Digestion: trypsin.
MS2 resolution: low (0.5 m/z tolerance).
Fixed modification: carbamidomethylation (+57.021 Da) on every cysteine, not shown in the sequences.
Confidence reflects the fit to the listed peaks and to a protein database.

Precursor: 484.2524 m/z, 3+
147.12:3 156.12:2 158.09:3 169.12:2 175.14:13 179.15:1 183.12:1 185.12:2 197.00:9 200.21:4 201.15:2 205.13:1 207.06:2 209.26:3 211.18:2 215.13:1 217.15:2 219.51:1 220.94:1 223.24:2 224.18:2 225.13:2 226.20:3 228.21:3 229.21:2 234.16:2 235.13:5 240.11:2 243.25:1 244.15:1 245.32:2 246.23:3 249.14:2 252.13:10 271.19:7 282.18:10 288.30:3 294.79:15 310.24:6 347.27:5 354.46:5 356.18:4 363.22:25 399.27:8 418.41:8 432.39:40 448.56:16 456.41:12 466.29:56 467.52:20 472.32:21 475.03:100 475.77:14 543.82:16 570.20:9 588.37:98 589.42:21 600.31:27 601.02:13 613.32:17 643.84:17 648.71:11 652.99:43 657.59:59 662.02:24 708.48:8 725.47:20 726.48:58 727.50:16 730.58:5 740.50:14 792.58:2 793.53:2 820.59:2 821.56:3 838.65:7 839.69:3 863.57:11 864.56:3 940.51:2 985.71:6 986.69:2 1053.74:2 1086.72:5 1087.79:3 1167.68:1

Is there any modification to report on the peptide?
None.

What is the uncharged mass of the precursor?
Take the m/z, subtract 1.00728, multiply what remains by 3, and you get 1449.735 Da.

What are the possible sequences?
1. HNITFIHPQSEK | 99%

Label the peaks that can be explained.
147.12: y1, 235.13: b2-NH3, 246.23: y4²⁺, 252.13: b2, 294.79: y5²⁺, 347.27: b3-H2O, 363.22: y3, 432.39: b7²⁺, 466.29: b4, 543.82: y9²⁺, 588.37: y5, 589.42: y5 13C, 600.31: y10²⁺, 613.32: b5, 643.84: b11-H2O²⁺, 652.99: b11²⁺, 657.59: y11²⁺, 708.48: b6-H2O or y6-NH3, 725.47: y6, 726.48: b6, 727.50: b6 13C, 821.56: y7-NH3, 863.57: b7, 864.56: b7 13C, 985.71: y8, 986.69: y8 13C, 1086.72: y9, 1087.79: y9 13C

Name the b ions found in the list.
b2, b4, b5, b6, b7 and b11.

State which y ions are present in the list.
y1, y3, y4, y5, y6, y8, y9, y10 and y11.

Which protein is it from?
isochorismate synthase (NWMN_0912, A0A0H3KFK7), residues 91 to 102.

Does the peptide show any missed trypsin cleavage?
Count: 0.